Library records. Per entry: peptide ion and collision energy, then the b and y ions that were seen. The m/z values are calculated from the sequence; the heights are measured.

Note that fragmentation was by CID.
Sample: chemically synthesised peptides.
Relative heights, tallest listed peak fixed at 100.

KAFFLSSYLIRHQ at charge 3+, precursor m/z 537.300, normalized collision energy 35
```
174.108 <1> "b3(2+)"
200.139 <1> "b2"
220.622 <1> "y3(2+)"
277.164 <3> "y4(2+)"
284.135 <4> "y2"
304.184 <1> "b5(2+)"
347.208 <1> "b3"
391.216 <4> "b7(2+)"
415.238 <5> "y6(2+)"
440.236 <14> "y3"
458.754 <7> "y7(2+)"
494.276 <7> "b4"
502.270 <3> "y8(2+)"
529.289 <26> "b9(2+)"
553.320 <23> "y4"
558.812 <9> "y9(2+)"
585.832 <1> "b10(2+)"
607.360 <3> "b5"
632.346 <11> "y10(2+)"
663.882 <12> "b11(2+)"
666.405 <16> "y5"
694.392 <2> "b6"
705.880 <30> "y11(2+)"
732.411 <47> "b12(2+)"
741.399 <100> "y12(2+)"
781.424 <6> "b7"
829.468 <5> "y6"
916.500 <2> "y7"
944.488 <8> "b8"
1003.532 <2> "y8"
1057.572 <1> "b9"
1116.616 <1> "y9"
1170.656 <1> "b10"
1326.757 <1> "b11"
```

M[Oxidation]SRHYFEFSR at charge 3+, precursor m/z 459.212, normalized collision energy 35
```
175.119 <8> "y1"
196.092 <1> "b3(2+)"
205.113 <2> "y3(2+)"
235.075 <5> "b2"
262.151 <14> "y2"
264.621 <15> "b4(2+)"
343.169 <11> "y5(2+)"
346.153 <53> "b5(2+)"
391.176 <13> "b3"
409.219 <57> "y3"
419.687 <49> "b6(2+)"
424.701 <25> "y6(2+)"
484.208 <38> "b7(2+)"
493.230 <8> "y7(2+)"
528.235 <80> "b4"
538.262 <100> "y4"
557.742 <53> "b8(2+)"
571.281 <8> "y8(2+)"
614.797 <26> "y9(2+)"
685.330 <66> "y5"
691.298 <16> "b5"
838.366 <2> "b6"
848.394 <10> "y6"
967.409 <1> "b7"
```

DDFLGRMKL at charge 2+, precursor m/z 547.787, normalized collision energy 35
```
231.061 <5> "b2"
260.197 <5> "y2"
274.173 <11> "y4(2+)"
359.226 <6> "y6(2+)"
378.130 <14> "b3"
391.237 <16> "y3"
418.192 <5> "b7(2+)"
432.760 <41> "y7(2+)"
482.239 <100> "b8(2+)"
490.273 <46> "y8(2+)"
491.214 <46> "b4"
604.360 <22> "y5"
704.336 <28> "b6"
717.444 <11> "y6"
835.377 <11> "b7"
864.512 <7> "y7"
963.472 <17> "b8"
979.539 <1> "y8"
```

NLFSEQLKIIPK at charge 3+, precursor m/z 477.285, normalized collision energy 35
```
147.113 <1> "y1"
228.134 <12> "b2"
235.670 <1> "y4(2+)"
244.166 <1> "y2"
356.260 <1> "y6(2+)"
357.250 <1> "y3"
375.203 <4> "b3"
420.289 <1> "y7(2+)"
462.235 <1> "b4"
470.334 <4> "y4"
484.811 <1> "y8(2+)"
591.277 <1> "b5"
598.429 <1> "y5"
601.861 <100> "y10(2+)"
642.372 <1> "b11(2+)"
658.403 <3> "y11(2+)"
711.513 <1> "y6"
719.336 <1> "b6"
839.571 <1> "y7"
960.515 <1> "b8"
1186.683 <1> "b10"
```

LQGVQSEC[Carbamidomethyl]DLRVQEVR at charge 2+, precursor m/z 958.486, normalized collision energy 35
```
274.187 <7> "y2"
299.171 <2> "b3"
398.240 <2> "b4"
403.230 <3> "y3"
526.298 <3> "b5"
531.289 <7> "y4"
587.803 <9> "y9(2+)"
613.330 <2> "b6"
630.357 <12> "y5"
652.325 <2> "y10(2+)"
693.346 <1> "b12(2+)"
695.841 <6> "y11(2+)"
742.373 <4> "b7"
757.375 <1> "b13(2+)"
759.870 <2> "y12(2+)"
786.458 <5> "y6"
809.404 <4> "y13(2+)"
821.896 <1> "b14(2+)"
837.915 <19> "y14(2+)"
871.431 <2> "b15(2+)"
899.542 <100> "y7"
902.404 <6> "b8"
1014.569 <2> "y8"
1017.431 <26> "b9"
1130.515 <1> "b10"
1174.600 <7> "y9"
1286.616 <12> "b11"
1303.642 <1> "y10"
1385.684 <4> "b12"
1390.674 <1> "y11"
1513.743 <4> "b13"
1518.733 <1> "y12"
1617.801 <1> "y13"
1642.785 <30> "b14"
1674.823 <1> "y14"
1741.854 <12> "b15"
```

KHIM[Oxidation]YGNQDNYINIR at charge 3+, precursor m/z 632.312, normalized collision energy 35
```
190.126 <1> "b3(2+)"
258.169 <14> "y4(2+)"
266.161 <8> "b2"
288.203 <17> "y2"
345.176 <8> "b5(2+)"
379.245 <24> "b3"
396.722 <7> "y6(2+)"
402.246 <54> "y3"
454.235 <25> "y7(2+)"
494.737 <56> "b8(2+)"
515.330 <100> "y4"
518.265 <47> "y8(2+)"
526.281 <76> "b4"
552.251 <92> "b9(2+)"
575.286 <36> "y9(2+)"
609.272 <98> "b10(2+)"
678.393 <46> "y5"
685.328 <27> "y11(2+)"
689.344 <23> "b5"
690.804 <93> "b11(2+)"
746.365 <15> "b6"
747.346 <36> "b12(2+)"
758.846 <61> "y12(2+)"
792.436 <56> "y6"
804.367 <34> "b13(2+)"
815.388 <18> "y13(2+)"
860.408 <39> "b7"
860.909 <39> "b14(2+)"
907.463 <42> "y7"
988.467 <12> "b8"
1035.522 <10> "y8"
1103.494 <3> "b9"
1149.565 <5> "y9"
1206.586 <1> "y10"
1217.537 <2> "b10"
1369.650 <2> "y11"
1493.684 <1> "b12"
```

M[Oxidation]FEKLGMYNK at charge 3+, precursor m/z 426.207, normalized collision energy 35
```
131.081 <1> "y2(2+)"
147.113 <7> "y1"
212.613 <5> "y3(2+)"
261.156 <8> "y2"
276.628 <3> "b4(2+)"
278.133 <12> "y4(2+)"
295.111 <14> "b2"
306.644 <10> "y5(2+)"
333.170 <9> "b5(2+)"
361.681 <12> "b6(2+)"
363.186 <13> "y6(2+)"
427.201 <1> "b7(2+)"
427.234 <1> "y7(2+)"
491.755 <100> "y8(2+)"
508.733 <5> "b8(2+)"
552.249 <10> "b4"
555.260 <13> "y4"
565.289 <66> "y9(2+)"
565.754 <66> "b9(2+)"
612.281 <25> "y5"
665.333 <3> "b5"
722.354 <4> "b6"
725.365 <5> "y6"
853.395 <3> "b7"
853.460 <3> "y7"
```

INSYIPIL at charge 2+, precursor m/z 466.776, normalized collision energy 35
```
132.102 <2> "y1"
228.134 <1> "b2"
245.186 <3> "y2"
315.166 <1> "b3"
342.239 <100> "y3"
455.323 <9> "y4"
478.230 <8> "b4"
591.314 <90> "b5"
688.366 <4> "b6"
705.418 <1> "y6"
801.451 <57> "b7"
819.461 <2> "y7"
```

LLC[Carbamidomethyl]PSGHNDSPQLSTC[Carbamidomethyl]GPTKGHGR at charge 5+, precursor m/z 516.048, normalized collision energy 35
```
175.119 <2> "y1"
185.103 <1> "y3(2+)"
185.443 <1> "y5(3+)"
219.126 <1> "y6(3+)"
227.175 <17> "b2"
232.140 <1> "y2"
251.477 <1> "y7(3+)"
270.484 <1> "y8(3+)"
277.662 <1> "y5(2+)"
323.828 <1> "y9(3+)"
328.185 <1> "y6(2+)"
357.510 <6> "y10(3+)"
369.199 <7> "y3"
376.712 <2> "y7(2+)"
383.189 <2> "b7(2+)"
386.521 <15> "y11(3+)"
387.206 <23> "b3"
405.222 <6> "y8(2+)"
424.216 <6> "y12(3+)"
426.221 <2> "y4"
440.211 <3> "b8(2+)"
466.902 <1> "y13(3+)"
484.259 <8> "b4"
485.238 <27> "y9(2+)"
499.253 <23> "y14(3+)"
528.263 <3> "y15(3+)"
535.762 <48> "y10(2+)"
541.240 <30> "b10(2+)"
554.316 <2> "y5"
566.606 <2> "y16(3+)"
571.291 <3> "b5"
579.278 <98> "y11(2+)"
589.767 <12> "b11(2+)"
604.620 <6> "y17(3+)"
635.820 <97> "y12(2+)"
650.306 <2> "y18(3+)"
653.796 <100> "b12(2+)"
669.313 <1> "y19(3+)"
699.849 <7> "y13(2+)"
710.338 <14> "b13(2+)"
717.670 <1> "b20(3+)"
730.675 <5> "y21(3+)"
736.677 <1> "b21(3+)"
748.375 <2> "y14(2+)"
752.416 <1> "y7"
753.854 <2> "b14(2+)"
765.371 <1> "b7"
782.364 <1> "b22(3+)"
791.891 <1> "y15(2+)"
801.371 <2> "b23(3+)"
804.378 <3> "b15(2+)"
809.438 <1> "y8"
849.405 <1> "y16(2+)"
879.414 <1> "b8"
884.393 <3> "b16(2+)"
969.468 <1> "y9"
974.956 <1> "y18(2+)"
994.441 <1> "b9"
1081.473 <1> "b10"
1178.526 <1> "b11"
1306.584 <1> "b12"
```

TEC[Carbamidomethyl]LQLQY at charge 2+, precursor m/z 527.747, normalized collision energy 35
```
182.081 <26> "y1"
231.098 <2> "b2"
310.140 <22> "y2"
391.128 <3> "b3"
423.224 <80> "y3"
504.212 <27> "b4"
551.282 <20> "y4"
632.271 <99> "b5"
664.366 <3> "y5"
745.355 <41> "b6"
824.397 <3> "y6"
873.413 <100> "b7"
953.440 <1> "y7"
```

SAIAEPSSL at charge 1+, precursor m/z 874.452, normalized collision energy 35
```
272.160 <2> "b3"
306.166 <2> "y3"
343.198 <1> "b4"
403.219 <100> "y4"
472.240 <21> "b5"
532.261 <12> "y5"
569.293 <3> "b6"
603.298 <14> "y6"
656.325 <8> "b7"
716.383 <10> "y7"
743.357 <33> "b8"
787.420 <1> "y8"
```

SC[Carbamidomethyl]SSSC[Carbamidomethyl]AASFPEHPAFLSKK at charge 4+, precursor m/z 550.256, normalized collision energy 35
```
159.113 <1> "y4(3+)"
208.136 <1> "y5(3+)"
238.166 <1> "y4(2+)"
248.070 <6> "b2"
264.166 <1> "y7(3+)"
275.208 <1> "y2"
335.102 <4> "b3"
347.218 <1> "y6(2+)"
352.866 <1> "y9(3+)"
362.240 <1> "y3"
385.217 <6> "y10(3+)"
395.745 <6> "y7(2+)"
422.134 <5> "b4"
434.240 <7> "y11(3+)"
463.250 <10> "y12(3+)"
464.274 <4> "y8(2+)"
486.930 <15> "y13(3+)"
509.166 <7> "b5"
510.609 <9> "y14(3+)"
563.952 <1> "y15(3+)"
577.322 <100> "y10(2+)"
592.963 <1> "y16(3+)"
622.392 <2> "y5"
650.856 <25> "y11(2+)"
650.984 <25> "y18(3+)"
669.197 <7> "b6"
684.637 <3> "b19(3+)"
693.429 <3> "y6"
694.372 <85> "y12(2+)"
704.328 <4> "y19(3+)"
704.766 <4> "b13(2+)"
729.891 <49> "y13(2+)"
740.234 <15> "b7"
753.293 <1> "b14(2+)"
765.409 <14> "y14(2+)"
788.811 <1> "b15(2+)"
790.482 <1> "y7"
811.271 <5> "b8"
862.346 <1> "b16(2+)"
888.941 <1> "y16(2+)"
898.303 <3> "b9"
918.888 <1> "b17(2+)"
932.457 <1> "y17(2+)"
962.404 <1> "b18(2+)"
1045.371 <1> "b10"
```